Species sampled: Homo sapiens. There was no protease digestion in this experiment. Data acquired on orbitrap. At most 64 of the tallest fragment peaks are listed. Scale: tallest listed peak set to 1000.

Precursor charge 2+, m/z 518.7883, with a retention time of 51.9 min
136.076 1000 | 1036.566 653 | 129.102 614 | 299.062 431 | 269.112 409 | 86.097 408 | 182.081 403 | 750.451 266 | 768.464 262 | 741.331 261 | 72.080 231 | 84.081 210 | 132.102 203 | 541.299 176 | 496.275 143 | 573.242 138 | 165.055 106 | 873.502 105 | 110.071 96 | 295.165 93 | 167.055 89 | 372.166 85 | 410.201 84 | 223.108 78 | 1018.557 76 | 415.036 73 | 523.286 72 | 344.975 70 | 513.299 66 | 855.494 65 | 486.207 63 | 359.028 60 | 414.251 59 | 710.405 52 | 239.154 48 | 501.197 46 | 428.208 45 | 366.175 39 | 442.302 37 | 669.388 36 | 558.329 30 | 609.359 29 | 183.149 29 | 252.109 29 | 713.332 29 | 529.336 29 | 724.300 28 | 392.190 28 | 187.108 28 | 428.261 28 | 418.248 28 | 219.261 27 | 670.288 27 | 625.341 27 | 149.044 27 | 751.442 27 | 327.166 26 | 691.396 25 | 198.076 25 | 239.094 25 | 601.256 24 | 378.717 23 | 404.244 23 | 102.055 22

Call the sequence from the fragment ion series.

The precursor is at m/z 518.7883, its charge is 2+, and its neutral mass is 1035.562 Da.

y series (read from the C-terminus; start 19.018, water plus a proton):
y1 182.081: +163.063 = Y
y2 269.112: +87.031 = S
y4 496.275: +227.163 = a gap consistent with K + V
y5 609.359: +113.084 = L/I
y6 710.405: +101.046 = T
Between the last y ion and the whole peptide (MH+): 326.16 = an unread stretch

Beginning at a proton (1.007), read the b ions from the N-terminus:
b? 327.166: +326.159 = an unread stretch
b? 428.208: +101.042 = T
b? 541.299: +113.091 = L/I
b? 669.388: +128.089 = K
b? 768.464: +99.076 = V
b? 855.494: +87.030 = S
Whole peptide (MH+, less water) minus the last b ion: 163.06 = Y

These steps get as far as (326.159 Da)TLKVSY, leaving the gaps open. Any L could be I.

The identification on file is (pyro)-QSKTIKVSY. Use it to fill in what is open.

Gap 326.159 -> (pyro)-QSK (326.159)
Peptide mass: 1035.560 Da (calculated).

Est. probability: 0.99
Fragment assignments: {"imm. Y": 136.076, "precursor": 1036.566, "y2": 269.112, "imm. L/I": 86.097, "y1": 182.081, "b7-18": 750.451, "b7": 768.464, "imm. V": 72.080, "imm. K-17": 84.081, "b5": 541.299, "y4": 496.275, "b4-18": 410.201, "b5-18": 523.286, "a5": 513.299, "b8": 855.494, "y6": 710.405, "b4": 428.208, "int. TIKV": 442.302, "b6": 669.388, "y5": 609.359, "int. VS": 187.108, "b7-17": 751.442, "b3": 327.166}
Probably co-isolated: AYHNSPAYL (2+), giving y1 132.102, y2 295.165, b3 372.166, b4 486.207, b5 573.242, b6 670.288, b7 741.331